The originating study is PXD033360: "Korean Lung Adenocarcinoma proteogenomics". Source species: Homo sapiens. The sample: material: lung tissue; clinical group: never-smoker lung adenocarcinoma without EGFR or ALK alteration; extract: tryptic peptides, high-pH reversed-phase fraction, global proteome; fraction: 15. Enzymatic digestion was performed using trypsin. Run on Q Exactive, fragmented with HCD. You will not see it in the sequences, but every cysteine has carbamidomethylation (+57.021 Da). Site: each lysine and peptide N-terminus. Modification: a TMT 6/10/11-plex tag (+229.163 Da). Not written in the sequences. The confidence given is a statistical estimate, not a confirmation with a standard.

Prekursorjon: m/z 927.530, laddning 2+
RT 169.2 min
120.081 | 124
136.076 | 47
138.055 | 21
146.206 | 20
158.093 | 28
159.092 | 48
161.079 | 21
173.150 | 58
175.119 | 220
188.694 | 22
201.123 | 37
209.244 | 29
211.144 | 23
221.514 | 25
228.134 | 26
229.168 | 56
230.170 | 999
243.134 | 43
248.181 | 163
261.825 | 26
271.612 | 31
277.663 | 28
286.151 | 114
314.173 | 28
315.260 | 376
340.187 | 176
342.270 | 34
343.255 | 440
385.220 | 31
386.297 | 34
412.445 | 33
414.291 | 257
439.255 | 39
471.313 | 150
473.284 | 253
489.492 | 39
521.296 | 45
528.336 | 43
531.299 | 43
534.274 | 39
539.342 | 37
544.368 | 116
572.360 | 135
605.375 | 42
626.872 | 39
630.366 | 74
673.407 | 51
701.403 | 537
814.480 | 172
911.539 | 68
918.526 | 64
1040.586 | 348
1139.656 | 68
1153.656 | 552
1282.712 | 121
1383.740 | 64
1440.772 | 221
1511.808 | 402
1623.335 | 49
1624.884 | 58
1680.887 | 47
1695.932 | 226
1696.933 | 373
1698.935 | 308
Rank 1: LAGTQ(+0.98)PLEVLEAVQR, very high
Modified residues: deamidation on Q5
Chemical formula: C79[13C]4H141N20[15N]O26
Bond coverage: 10 of 14
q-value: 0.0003
From protein: Ubiquitin-like modifier-activating enzyme 1 (UBA1, P22314)
Location: 679-693
Protein's organism: Homo sapiens
Peak labels: 158.093 y1-NH3 | 175.119 y1 | 211.144 internal PL | 228.134 internal VQ | 230.170 intact tag | 243.134 internal LE | 286.151 y2-NH3 | 314.173 internal LEA | 315.260 a1 | 340.187 internal Q(+0.98)PL | 343.255 b1 | 385.220 y3-NH3 | 386.297 a2 | 414.291 b2 | 439.255 internal PLEV | 471.313 b3 | 473.284 y4 | 544.368 a4 | 572.360 b4 | 673.407 a5 | 701.403 b5 | 814.480 y7 | 911.539 b7 | 918.526 prec-H2O^2 | 1040.586 b8 | 1139.656 b9 | 1153.656 y10 | 1282.712 y11 | 1383.740 y12 | 1440.772 y13 | 1511.808 y14